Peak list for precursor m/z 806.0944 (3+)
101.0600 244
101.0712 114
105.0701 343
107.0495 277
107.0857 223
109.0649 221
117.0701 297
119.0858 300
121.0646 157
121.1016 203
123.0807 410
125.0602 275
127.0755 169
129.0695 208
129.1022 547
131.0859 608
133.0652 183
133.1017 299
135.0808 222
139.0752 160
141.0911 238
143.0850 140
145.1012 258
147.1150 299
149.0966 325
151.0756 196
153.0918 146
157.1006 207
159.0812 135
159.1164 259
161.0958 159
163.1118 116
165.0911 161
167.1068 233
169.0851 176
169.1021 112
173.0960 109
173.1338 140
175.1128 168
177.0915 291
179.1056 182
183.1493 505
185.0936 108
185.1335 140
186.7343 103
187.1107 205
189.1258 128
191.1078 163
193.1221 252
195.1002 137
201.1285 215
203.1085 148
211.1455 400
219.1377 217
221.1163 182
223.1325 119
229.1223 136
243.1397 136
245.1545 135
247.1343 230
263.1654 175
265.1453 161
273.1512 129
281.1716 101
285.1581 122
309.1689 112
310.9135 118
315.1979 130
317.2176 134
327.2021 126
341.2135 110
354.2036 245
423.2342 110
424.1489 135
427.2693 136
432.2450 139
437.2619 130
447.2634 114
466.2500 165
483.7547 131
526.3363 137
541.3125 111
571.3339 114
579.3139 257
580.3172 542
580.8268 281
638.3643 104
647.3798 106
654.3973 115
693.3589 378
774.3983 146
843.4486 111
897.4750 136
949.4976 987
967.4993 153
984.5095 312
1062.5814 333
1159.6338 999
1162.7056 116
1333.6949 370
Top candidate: LKNAVQNESVSSPIE(+14.02)LNFDAVK, probability 0.90
Modifications: methylation on E15
Elemental formula: C106H174N28O36
Calculated mass: 2415.2646 Da
Precursor mass error: -1.3 ppm
Share of listed intensity explained: 30%
Backbone bonds with an ion: 14 of 21
Taxon: Saccharomyces cerevisiae
Neutral mass: 2415.261 Da
Peak identities:
imm(Q): 101.0712
y1-H2O: 129.1022
y1: 147.1150
y3: 317.2176
internal PIE(+14.02): 354.2036
b4: 427.2693
y4: 432.2450
y8-H2O²⁺: 466.2500
b9-H2O²⁺: 483.7547
b5: 526.3363
y5: 579.3139
y10²⁺: 580.3172
b6: 654.3973
y6: 693.3589
b8: 897.4750
y8: 949.4976
b9: 984.5095
y9: 1062.5814
y10: 1159.6338
y12: 1333.6949

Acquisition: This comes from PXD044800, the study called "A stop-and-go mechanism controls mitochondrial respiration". The sample originates from Saccharomyces cerevisiae. Mitochondria solubilised in digitonin for blue-native PAGE slices, or in Laemmli buffer for SDS-PAGE sections; in-gel tryptic digestion; nano-LC C18 reversed phase; Orbitrap Exploris 480, positive mode, data-dependent HCD MS/MS, label-free. The sample: material: mitochondria. Digestion was done with trypsin. MS/MS acquired on Orbitrap Exploris 480.